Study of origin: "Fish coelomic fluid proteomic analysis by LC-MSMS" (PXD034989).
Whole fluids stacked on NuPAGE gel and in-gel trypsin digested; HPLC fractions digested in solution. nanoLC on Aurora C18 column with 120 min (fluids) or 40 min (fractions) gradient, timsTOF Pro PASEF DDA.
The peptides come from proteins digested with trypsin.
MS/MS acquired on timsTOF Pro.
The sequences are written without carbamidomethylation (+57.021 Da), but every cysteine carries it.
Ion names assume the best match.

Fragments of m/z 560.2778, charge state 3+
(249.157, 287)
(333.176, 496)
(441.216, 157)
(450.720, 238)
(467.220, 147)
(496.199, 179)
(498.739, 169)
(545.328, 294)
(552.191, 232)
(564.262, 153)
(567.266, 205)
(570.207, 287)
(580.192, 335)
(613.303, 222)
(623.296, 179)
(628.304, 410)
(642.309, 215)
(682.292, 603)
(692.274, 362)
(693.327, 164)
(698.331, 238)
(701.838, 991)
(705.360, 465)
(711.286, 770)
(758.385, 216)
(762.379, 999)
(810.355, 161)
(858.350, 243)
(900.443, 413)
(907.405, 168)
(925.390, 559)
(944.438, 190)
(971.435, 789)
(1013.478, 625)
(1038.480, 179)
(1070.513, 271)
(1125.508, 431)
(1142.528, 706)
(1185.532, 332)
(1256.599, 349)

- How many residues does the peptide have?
  Length: 14 residues.

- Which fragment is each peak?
  333.176 y3 +DAK
545.328 y5 +LV
705.360 y6 +C
762.379 y7 +G
1013.478 y9 +NH
1142.528 y10 +E
628.304 y11++ +I
701.838 y12++ +F
758.385 y13++ +L
441.216 y8-H2O++
498.739 y9-NH3++
1125.508 y10-NH3
693.327 y12-NH3++
450.720 b7-NH3++
249.157 a2

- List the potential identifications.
  1. YLFIENHGCLVDAK (confidence 99%)

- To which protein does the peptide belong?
  Zona pellucida sperm-binding protein 3 (LOC113092455, A0A6P6NZ04, Carassius auratus), residues 309 to 322 (other genes whose proteins hold it: 20).

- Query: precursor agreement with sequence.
  By calculation the m/z is 560.2801, which means an error of -4.1 ppm.

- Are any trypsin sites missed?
  No missed sites.